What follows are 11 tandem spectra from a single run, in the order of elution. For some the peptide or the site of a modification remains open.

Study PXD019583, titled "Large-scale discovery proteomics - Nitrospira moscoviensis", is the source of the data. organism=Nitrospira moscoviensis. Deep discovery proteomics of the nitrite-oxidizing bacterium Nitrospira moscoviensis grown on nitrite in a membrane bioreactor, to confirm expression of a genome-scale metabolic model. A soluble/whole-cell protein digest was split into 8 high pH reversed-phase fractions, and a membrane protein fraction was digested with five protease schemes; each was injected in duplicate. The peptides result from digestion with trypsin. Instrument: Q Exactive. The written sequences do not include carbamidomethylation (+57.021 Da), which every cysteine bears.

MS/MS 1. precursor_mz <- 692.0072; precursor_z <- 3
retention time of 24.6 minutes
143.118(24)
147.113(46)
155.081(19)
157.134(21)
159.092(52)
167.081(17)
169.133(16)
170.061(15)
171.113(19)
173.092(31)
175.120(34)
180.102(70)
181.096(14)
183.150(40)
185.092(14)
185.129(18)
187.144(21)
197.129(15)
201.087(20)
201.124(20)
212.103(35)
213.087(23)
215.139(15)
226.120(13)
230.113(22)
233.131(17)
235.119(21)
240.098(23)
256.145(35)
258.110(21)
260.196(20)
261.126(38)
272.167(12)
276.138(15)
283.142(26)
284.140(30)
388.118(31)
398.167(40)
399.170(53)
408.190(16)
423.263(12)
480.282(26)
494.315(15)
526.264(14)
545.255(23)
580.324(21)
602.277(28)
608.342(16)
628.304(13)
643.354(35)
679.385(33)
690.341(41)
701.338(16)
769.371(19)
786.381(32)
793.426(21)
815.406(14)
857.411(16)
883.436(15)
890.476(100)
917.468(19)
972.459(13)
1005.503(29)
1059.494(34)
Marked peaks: 147.113 (y1), 159.092 (imm W), 197.129 (b2-CH4SO), 233.131 (a2), 260.196 (y2), 261.126 (b2), 283.142 (internal PNA), 398.167 (internal PNAN(deam)), 399.170 (internal N(deam)PW), 423.263 (y3), 480.282 (y4), 526.264 (b9-H2O^2), 608.342 (y5), 679.385 (y6), 786.381 (b7), 793.426 (y7), 883.436 (b8), 890.476 (y8), 972.459 (y17-NH3^2), 1005.503 (y9)
Best match: LM(ox)KPNAN(deam)PWDPNAQGYLK (0.50); or LM(ox)KPN(deam)ANPWDPNAQGYLK (0.45)
The fragments leave the site open.
Species: Nitrospira moscoviensis

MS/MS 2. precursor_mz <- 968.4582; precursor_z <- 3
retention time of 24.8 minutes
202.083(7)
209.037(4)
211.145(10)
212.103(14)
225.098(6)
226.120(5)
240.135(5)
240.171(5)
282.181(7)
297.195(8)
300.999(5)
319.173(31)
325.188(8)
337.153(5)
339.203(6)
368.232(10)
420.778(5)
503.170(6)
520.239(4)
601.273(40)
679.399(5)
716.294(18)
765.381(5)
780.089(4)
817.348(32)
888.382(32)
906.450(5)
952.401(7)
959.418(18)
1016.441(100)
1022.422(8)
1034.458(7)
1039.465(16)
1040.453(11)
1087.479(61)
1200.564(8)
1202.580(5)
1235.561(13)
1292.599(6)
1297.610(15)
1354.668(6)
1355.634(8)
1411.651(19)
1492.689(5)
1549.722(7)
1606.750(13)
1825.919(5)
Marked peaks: 202.083 (b2), 211.145 (internal PI), 212.103 (internal GGP), 225.098 (internal HS), 282.181 (internal PIA), 319.173 (y3), 325.188 (internal LGGP), 339.203 (internal GPIA), 503.170 (b5), 601.273 (y6-H2O), 716.294 (y7), 817.348 (y8), 888.382 (y9), 952.401 (b9), 959.418 (y10), 1016.441 (y11), 1022.422 (b10-NH3), 1087.479 (y12), 1200.564 (y13), 1235.561 (b12), 1292.599 (b13), 1297.610 (y14), 1411.651 (y16), 1492.689 (b15), 1549.722 (b16), 1606.750 (b17)
Best match: NSEGDLAQHSPVGSLGGPIAGAATN(-nh3)GQDGSR (0.50); or NSEGDLAQHSPVGSLGGPIAGAATNGQ(-nh3)DGSR (0.20)
The fragments leave the site open.

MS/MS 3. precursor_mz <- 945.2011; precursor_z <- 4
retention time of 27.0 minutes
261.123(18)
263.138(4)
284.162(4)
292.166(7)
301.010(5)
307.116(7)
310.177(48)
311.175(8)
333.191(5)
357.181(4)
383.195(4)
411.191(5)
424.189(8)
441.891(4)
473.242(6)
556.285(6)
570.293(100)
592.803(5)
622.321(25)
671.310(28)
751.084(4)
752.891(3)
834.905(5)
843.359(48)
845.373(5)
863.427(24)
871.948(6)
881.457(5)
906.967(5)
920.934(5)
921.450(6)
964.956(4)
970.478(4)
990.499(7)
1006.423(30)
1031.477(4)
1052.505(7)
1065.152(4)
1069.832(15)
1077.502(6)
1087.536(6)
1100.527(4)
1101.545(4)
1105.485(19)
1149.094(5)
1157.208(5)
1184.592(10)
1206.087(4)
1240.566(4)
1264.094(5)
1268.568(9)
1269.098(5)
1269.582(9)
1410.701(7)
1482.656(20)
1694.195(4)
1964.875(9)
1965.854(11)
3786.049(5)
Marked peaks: 261.123 (internal PY), 263.138 (internal YV), 292.166 (y2-H2O), 310.177 (y2), 424.189 (internal PYY), 473.242 (y3), 556.285 (b5), 570.293 (y4), 671.310 (b6), 843.359 (b8), 906.967 (y14^2), 1006.423 (b9), 1031.477 (b27^3), 1069.832 (b28^3), 1077.502 (a10), 1100.527 (b20-H2O^2), 1105.485 (b10), 1240.566 (a11), 1268.568 (b11), 1269.098 (b22^2), 1269.582 (b11 iso1), 1482.656 (b13), 1964.875 (b18)
Best match: DRGINDGDYVYVDGNPVDRPYRGWKPSDPYYK picked at isotope +1 (0.70); or DRGINDGDYVYVDGN(deam)PVDRPYRGWKPSDPYYK (0.15)
The 1 Da shift has two readings: isotope or deamidation.

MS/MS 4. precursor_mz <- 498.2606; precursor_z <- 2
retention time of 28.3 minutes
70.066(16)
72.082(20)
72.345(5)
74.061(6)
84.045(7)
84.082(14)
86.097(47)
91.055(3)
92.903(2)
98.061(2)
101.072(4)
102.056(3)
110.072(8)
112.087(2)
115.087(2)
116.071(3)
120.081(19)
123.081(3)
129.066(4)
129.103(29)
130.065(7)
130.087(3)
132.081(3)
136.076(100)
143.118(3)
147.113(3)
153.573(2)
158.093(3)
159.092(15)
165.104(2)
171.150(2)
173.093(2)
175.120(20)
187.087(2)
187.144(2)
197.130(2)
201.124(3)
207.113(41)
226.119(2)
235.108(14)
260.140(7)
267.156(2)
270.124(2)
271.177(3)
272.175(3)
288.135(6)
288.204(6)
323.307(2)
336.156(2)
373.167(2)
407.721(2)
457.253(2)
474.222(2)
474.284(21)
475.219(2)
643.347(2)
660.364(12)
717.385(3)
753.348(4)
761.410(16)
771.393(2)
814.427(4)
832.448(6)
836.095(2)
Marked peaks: 74.061 (imm T), 86.097 (imm L/I), 112.087 (imm R-NH3), 136.076 (imm Y), 158.093 (y1-NH3), 159.092 (imm W), 173.093 (internal AT), 175.120 (y1), 207.113 (a2), 235.108 (b2), 260.140 (internal TW-CO), 270.124 (internal TW-H2O), 271.177 (y2-NH3), 288.135 (internal TW), 288.204 (y2), 336.156 (b3), 373.167 (internal WW), 407.721 (y6-H2O^2), 457.253 (y3-NH3), 474.284 (y3), 660.364 (y4), 761.410 (y5), 832.448 (y6)
Best match: YATWWIR (0.99)
Cleavages seen: 6 of 6; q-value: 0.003; Species: Nitrospira moscoviensis; Cleavage: one end was not made by the enzyme

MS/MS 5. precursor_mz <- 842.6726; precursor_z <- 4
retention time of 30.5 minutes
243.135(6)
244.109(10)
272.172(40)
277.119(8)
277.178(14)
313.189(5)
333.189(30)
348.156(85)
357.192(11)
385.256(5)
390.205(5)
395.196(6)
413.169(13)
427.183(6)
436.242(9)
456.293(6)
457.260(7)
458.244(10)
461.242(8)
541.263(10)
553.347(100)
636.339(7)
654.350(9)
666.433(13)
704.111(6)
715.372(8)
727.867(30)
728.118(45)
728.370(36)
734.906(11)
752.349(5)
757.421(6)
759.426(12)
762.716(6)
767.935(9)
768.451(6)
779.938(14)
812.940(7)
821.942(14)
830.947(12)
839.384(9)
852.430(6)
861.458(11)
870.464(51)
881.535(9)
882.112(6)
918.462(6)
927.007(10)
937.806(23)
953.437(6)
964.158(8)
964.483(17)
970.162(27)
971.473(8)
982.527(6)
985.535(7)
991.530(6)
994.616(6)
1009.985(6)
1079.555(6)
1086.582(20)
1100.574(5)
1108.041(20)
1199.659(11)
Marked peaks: 333.189 (y3), 357.192 (b3), 436.242 (y8^2), 458.244 (b4), 715.372 (y7), 734.906 (y13^2), 852.430 (b8), 882.112 (y24^3), 1079.555 (y20^2)
Best match: LGWTPPAEEVEISSSQ(deam)ADNLRVDRPLGDTGR picked at isotope +1 (0.60); or LGWTPPAEEVEISSSQADN(deam)LRVDRPLGDTGR picked at isotope +1 (0.15); or LGWTPPAEEVEISSSQADNLRVDRPLGDTGR picked at isotope +2 (0.10)
The 1 Da shift has two readings: isotope or deamidation.
Species: Nitrospira moscoviensis

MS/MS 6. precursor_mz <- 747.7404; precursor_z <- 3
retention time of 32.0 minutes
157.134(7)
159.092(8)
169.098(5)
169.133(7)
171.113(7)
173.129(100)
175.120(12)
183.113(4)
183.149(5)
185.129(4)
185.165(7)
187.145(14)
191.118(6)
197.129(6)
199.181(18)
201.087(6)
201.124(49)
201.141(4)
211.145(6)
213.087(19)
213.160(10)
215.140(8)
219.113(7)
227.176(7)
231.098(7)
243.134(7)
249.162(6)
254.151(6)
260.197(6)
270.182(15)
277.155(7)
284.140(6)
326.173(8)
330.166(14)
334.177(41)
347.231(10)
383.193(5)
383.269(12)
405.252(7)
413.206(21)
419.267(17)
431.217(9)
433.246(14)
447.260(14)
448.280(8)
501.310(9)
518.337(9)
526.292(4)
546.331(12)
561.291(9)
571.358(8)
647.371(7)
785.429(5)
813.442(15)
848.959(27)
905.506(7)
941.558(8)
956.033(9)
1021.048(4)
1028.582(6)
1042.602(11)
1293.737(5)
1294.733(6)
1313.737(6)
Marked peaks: 157.134 (internal IA-CO), 173.129 (a2), 183.113 (b2-H2O), 183.149 (internal PL-CO), 185.129 (internal IA), 187.145 (internal TI-CO), 191.118 (internal FA-CO), 197.129 (internal TI-H2O), 201.124 (b2), 211.145 (internal PL), 213.087 (internal ET-H2O), 215.140 (internal TI), 219.113 (internal FA), 231.098 (internal ET), 243.134 (internal LE), 260.197 (y2), 330.166 (b3), 347.231 (y3), 413.206 (b4-H2O), 431.217 (b4), 448.280 (y4), 526.292 (b5-H2O), 647.371 (y11^2), 813.442 (y15^2), 848.959 (y16^2), 905.506 (y17^2), 956.033 (y18^2), 1293.737 (y11), 1294.733 (y11 iso1)
Best match: SLETIAGGFAHEVRNPLTSIK picked at isotope +1 (0.90)
Cleavages seen: 9 of 20; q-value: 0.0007; Species: Nitrospira moscoviensis

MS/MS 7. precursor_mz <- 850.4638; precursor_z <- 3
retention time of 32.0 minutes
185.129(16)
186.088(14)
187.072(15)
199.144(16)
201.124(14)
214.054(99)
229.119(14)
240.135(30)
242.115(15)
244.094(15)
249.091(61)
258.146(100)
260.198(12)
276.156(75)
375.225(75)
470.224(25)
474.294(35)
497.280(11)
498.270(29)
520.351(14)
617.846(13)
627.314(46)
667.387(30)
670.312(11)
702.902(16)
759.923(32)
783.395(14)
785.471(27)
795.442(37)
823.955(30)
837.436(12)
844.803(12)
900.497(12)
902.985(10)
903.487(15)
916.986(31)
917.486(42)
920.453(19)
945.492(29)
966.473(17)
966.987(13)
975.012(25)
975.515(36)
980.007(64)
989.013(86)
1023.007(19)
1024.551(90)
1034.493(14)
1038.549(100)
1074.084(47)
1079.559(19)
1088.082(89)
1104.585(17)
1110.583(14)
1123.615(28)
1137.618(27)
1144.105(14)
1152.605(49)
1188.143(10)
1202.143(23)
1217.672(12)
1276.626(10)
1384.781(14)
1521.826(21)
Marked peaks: 185.129 (internal AL), 186.088 (internal AN), 187.072 (internal GE), 199.144 (internal VV), 201.124 (internal VE-CO), 229.119 (internal VE), 244.094 (internal GGE), 258.146 (y2-H2O), 276.156 (y2), 375.225 (y3), 474.294 (y4), 497.280 (b8^2), 498.270 (b4), 617.846 (b10^2), 627.314 (b5), 667.387 (b11^2), 702.902 (b12^2), 759.923 (b13^2), 795.442 (b14^2), 823.955 (b15^2), 837.436 (b7), 903.487 (y9), 916.986 (b17^2), 917.486 (b17^2 iso1), 945.492 (b18^2), 980.007 (b19-H2O^2), 989.013 (b19^2), 1038.549 (b20^2), 1079.559 (b21-NH3^2), 1088.082 (b21^2), 1104.585 (b9-NH3), 1137.618 (b22^2), 1202.143 (b23^2), 1217.672 (b10-NH3)
Best match: (fo)-RALEEPIRQIVANAGGEGSVVVEK (0.45)

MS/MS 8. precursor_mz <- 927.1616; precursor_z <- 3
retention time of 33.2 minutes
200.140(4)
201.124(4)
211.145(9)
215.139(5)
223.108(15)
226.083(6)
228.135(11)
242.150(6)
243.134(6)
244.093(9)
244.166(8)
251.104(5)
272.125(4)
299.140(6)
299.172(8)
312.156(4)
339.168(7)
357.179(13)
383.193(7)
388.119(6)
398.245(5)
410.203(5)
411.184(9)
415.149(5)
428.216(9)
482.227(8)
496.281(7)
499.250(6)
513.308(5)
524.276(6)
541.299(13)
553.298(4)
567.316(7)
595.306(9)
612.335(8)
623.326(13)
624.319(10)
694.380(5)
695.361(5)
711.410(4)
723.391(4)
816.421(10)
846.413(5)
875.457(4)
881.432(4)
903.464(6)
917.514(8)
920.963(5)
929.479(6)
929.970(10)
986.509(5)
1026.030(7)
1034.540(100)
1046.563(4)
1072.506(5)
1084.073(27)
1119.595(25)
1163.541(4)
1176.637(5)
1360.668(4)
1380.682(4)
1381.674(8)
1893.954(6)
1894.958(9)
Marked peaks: 200.140 (internal NL-CO), 211.145 (internal PL), 215.139 (internal LE-CO), 226.083 (internal EN-H2O), 228.135 (internal NL), 242.150 (internal LQ), 243.134 (internal LE), 244.093 (internal EN), 299.172 (internal NLA), 339.168 (internal LEN-H2O), 357.179 (internal LEN), 410.203 (b4-H2O), 411.184 (b4-NH3), 428.216 (b4), 513.308 (a5), 524.276 (b5-NH3), 541.299 (b5), 595.306 (b6-NH3), 612.335 (b6), 694.380 (b7-NH3), 711.410 (b7), 723.391 (y13^2), 816.421 (y15^2), 875.457 (y8), 920.963 (y17-NH3^2), 929.479 (y17^2), 1026.030 (y19-NH3^2), 1034.540 (y19^2), 1084.073 (y20^2), 1119.595 (y21^2)
Best match: ALENLAVPLPEGESVRVEVSGLQTDR picked at isotope +1 (0.90)
Cleavages seen: 8 of 25; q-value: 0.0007; Species: Nitrospira moscoviensis

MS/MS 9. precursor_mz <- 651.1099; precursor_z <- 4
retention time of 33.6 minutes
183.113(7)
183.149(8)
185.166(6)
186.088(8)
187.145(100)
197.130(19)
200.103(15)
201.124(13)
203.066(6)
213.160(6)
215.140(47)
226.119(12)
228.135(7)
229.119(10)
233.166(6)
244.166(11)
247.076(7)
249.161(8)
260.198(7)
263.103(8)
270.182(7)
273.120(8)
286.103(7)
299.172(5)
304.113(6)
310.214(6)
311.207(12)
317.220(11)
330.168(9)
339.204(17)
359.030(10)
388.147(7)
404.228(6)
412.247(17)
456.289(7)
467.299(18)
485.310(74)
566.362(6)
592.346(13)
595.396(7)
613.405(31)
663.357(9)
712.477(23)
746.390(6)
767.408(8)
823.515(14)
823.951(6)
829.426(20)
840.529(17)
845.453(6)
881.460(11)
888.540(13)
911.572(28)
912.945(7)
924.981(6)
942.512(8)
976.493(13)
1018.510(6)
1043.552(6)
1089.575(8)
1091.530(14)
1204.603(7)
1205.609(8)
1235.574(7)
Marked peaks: 185.166 (internal VL-CO), 186.088 (internal GQ), 187.145 (a2), 197.130 (b2-H2O), 200.103 (internal QA), 201.124 (internal IN(deam)-CO), 203.066 (internal DS), 213.160 (internal VL), 215.140 (b2), 226.119 (internal PAG), 228.135 (internal QV), 229.119 (internal IN(deam)), 247.076 (internal N(deam)M), 260.198 (y2), 263.103 (internal FD), 273.120 (internal SGQ), 299.172 (internal AQV), 310.214 (b3-H2O), 317.220 (y3), 330.168 (internal TIN(deam)), 339.204 (internal PAGL), 388.147 (internal DSGQ), 456.289 (y9^2), 485.310 (y5), 592.346 (y12^2), 613.405 (y6), 712.477 (y7), 840.529 (y8), 911.572 (y9), 1043.552 (b9)
Best match: LTIN(deam)MVDRVLFDSGQAQVKPAGLK (0.80)

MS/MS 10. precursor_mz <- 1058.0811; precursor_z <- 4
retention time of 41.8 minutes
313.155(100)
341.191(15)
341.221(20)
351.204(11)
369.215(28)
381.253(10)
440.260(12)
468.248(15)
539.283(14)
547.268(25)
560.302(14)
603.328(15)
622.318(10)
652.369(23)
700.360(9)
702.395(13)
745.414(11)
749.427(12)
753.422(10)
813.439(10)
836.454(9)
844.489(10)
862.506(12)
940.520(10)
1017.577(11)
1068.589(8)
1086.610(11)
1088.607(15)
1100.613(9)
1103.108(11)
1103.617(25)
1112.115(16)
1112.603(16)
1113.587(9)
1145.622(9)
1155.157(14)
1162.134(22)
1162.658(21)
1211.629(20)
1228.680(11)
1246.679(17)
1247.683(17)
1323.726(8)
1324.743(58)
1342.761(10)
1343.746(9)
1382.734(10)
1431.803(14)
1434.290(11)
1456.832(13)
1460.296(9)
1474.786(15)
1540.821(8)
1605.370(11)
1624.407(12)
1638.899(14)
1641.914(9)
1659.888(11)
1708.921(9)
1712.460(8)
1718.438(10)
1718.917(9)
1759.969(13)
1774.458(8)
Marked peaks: 313.155 (y2), 341.221 (a4), 351.204 (b4-H2O), 369.215 (b4), 381.253 (internal PVAL), 468.248 (internal PSSPV), 539.283 (internal PSSPVA), 622.318 (b7-H2O), 813.439 (y20^3), 836.454 (b9), 1068.589 (y17-NH3^2), 1103.617 (b12-H2O), 1162.134 (y19^2), 1324.743 (y22^2), 1382.734 (y11-NH3), 1641.914 (y13), 1659.888 (b18-NH3), 1712.460 (b33^2)
Best match: SAPLPSSPVALTTSGNVPLDAVQRNLIENLIRVQYSIFF picked at isotope +2 (0.50); or SAPLPSSPVALTTSGN(deam)VPLDAVQRNLIENLIRVQYSIFF picked at isotope +1 (0.05)
The 1 Da shift has two readings: isotope or deamidation.

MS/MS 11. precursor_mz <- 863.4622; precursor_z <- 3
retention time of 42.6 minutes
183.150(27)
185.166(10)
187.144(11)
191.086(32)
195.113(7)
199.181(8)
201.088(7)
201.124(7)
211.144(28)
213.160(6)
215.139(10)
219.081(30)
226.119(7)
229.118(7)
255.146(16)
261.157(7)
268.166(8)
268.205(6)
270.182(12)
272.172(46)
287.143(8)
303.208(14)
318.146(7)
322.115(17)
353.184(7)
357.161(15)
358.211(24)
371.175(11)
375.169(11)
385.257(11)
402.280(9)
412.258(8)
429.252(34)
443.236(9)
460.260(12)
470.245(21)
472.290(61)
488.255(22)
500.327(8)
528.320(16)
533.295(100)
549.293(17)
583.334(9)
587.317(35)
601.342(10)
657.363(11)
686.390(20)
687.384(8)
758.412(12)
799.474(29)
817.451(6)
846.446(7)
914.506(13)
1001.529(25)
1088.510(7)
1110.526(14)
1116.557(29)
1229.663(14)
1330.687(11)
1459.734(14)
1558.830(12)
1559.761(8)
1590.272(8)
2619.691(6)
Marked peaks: 183.150 (internal IP-CO), 185.166 (internal LV-CO), 187.144 (internal TL-CO), 191.086 (a2), 201.124 (internal SL), 211.144 (internal IP), 213.160 (internal LV), 215.139 (internal TL), 219.081 (b2), 229.118 (internal VE), 255.146 (y2-NH3), 270.182 (internal VGL), 272.172 (y2), 318.146 (b3), 357.161 (b4-H2O), 358.211 (internal PLF), 375.169 (b4), 385.257 (y3), 429.252 (internal PLFA), 460.260 (a5), 470.245 (b5-H2O), 472.290 (y4), 488.255 (b5), 528.320 (internal PLFAV), 583.334 (b6-H2O), 587.317 (y5), 601.342 (b6), 657.363 (internal PLFAVE), 686.390 (y6), 799.474 (y7), 914.506 (y8), 1001.529 (y9), 1116.557 (y10), 1330.687 (y12), 1459.734 (y13)
Best match: SMVGLIPLFAVETLDSDLVDSLPR picked at isotope +1 (0.99)
Cleavages seen: 16 of 23; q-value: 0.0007; Species: Nitrospira moscoviensis